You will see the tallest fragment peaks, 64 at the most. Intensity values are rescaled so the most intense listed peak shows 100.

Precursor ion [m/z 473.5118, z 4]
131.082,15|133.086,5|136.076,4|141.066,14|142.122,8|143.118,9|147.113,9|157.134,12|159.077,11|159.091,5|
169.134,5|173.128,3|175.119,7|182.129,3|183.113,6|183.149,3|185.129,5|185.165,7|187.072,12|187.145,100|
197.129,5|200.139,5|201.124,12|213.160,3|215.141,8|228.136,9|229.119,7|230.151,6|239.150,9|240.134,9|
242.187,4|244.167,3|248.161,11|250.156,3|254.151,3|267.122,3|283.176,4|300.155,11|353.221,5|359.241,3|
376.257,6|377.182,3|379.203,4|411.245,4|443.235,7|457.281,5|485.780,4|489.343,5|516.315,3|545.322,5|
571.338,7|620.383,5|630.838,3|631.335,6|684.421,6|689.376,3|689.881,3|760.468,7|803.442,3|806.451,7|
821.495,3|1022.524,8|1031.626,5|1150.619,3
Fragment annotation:
ion	m/z
y1	147.113
a2	187.145
b2-H2O	197.129
b2	215.141
y2-H2O	230.151
y2	248.161
int(IAD)	300.155
y3	376.257
y4	489.343
y5	620.383
y11-H2O²⁺	630.838
y11-NH3²⁺	631.335
y12²⁺	689.376
y12²⁺ M+1	689.881
y14²⁺	803.442
y7	806.451
y9	1022.524
y10	1150.619
Possible peptides:
- TIADLVQKSEGEMLKTK: 0.99
Elemental formula: C81H143N21O28S
Precursor mass error: +2.6 ppm
Intensity explained: 42%
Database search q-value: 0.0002

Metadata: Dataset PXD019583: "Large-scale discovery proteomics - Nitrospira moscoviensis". The sample derives from Nitrospira moscoviensis. Soluble proteins: bead/sonication lysis, TCA precipitation, urea, DTT/IAM, trypsin, high pH RP fractionation (8 fractions). Membranes: French press, ultracentrifugation, DDM solubilisation, LysC/trypsin/chymotrypsin digests, Oasis HLB. Nano-LC DDA on Q Exactive Plus, duplicate injections. Digest: trypsin.